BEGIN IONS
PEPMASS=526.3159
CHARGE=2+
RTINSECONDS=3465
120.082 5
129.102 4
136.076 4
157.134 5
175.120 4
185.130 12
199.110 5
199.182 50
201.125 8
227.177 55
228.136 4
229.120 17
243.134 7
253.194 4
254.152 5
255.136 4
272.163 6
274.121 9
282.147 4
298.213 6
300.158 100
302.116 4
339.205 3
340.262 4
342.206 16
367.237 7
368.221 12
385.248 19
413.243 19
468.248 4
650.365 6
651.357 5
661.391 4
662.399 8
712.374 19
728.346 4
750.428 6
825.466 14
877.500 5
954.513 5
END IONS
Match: ILIPFYTGK
Reliability: 0.90
Modified residues: none | Theoretical neutral mass: 1050.6114 Da | Error: +5.6 ppm | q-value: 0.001 | Measured neutral mass: 1050.617 Da
Fragment ions: 120.082 (F immonium), 129.102 (y1-18), 136.076 (Y immonium), 199.182 (a2), 227.177 (b2), 340.262 (b3), 468.248 (y4), 712.374 (y6), 825.466 (y7)

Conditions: The proteins underwent trypsin digestion. Measured on Orbitrap Fusion Lumos (HCD).